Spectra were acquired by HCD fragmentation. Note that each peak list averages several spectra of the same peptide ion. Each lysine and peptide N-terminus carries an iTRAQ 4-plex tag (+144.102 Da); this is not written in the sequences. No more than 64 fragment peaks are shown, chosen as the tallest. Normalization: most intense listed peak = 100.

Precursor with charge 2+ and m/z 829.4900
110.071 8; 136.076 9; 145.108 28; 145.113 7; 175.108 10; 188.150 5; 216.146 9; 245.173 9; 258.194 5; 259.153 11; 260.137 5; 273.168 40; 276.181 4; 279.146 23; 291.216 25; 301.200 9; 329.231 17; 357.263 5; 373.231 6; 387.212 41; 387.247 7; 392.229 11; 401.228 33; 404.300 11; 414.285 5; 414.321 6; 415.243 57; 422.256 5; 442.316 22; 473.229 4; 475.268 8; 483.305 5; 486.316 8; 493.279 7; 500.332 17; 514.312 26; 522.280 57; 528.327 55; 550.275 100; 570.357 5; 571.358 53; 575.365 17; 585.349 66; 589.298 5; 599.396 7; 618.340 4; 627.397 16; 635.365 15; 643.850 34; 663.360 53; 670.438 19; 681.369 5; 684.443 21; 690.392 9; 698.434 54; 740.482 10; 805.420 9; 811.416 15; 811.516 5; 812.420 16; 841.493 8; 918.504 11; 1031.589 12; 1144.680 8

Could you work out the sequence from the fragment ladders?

Precursor m/z 829.4900 at 2+ works out to 1656.965 Da neutral mass.

y ladder, read from the C-terminal end, beginning with water plus a proton (19.018):
y1 291.216: +272.198 = K(+144.10)
y2 404.300: +113.084 = L/I
y4 575.365: +171.065 = perhaps G + N (order unknown)
y5 690.392: +115.027 = D
y6 805.420: +115.028 = D
y7 918.504: +113.084 = L/I
y8 1031.589: +113.085 = L/I
y9 1144.680: +113.091 = L/I
What is left from the last y ion to MH+: 513.29 = a gap, not read here

Series: b; read from: N-terminus; start: a proton (1.007):
b1 216.146: +215.139 = A with the terminal +144.10
b2 273.168: +57.022 = G
b3 401.228: +128.060 = Q
b4 514.312: +113.084 = L/I
b5 627.397: +113.085 = L/I
b6 740.482: +113.085 = L/I

What the steps support is AGQLLLLDD[171.065]LK; they leave the rest open. I and L are not distinguished.

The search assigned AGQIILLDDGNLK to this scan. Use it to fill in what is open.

The gap of 171.065 is GN, calculated 171.064.
Calculated mass 1656.965 Da; observed 1656.965 Da.

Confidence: 0.99
Peak labels:
291.22,y1
404.30,y2
575.37,y4
690.39,y5
805.42,y6
918.50,y7
1031.59,y8
1144.68,y9
216.15,b1
273.17,b2
401.23,b3
514.31,b4
627.40,b5
740.48,b6
500.33,y3-H2O
188.15,a1
245.17,a2
373.23,a3
486.32,a4
599.40,a5
145.11,intact tag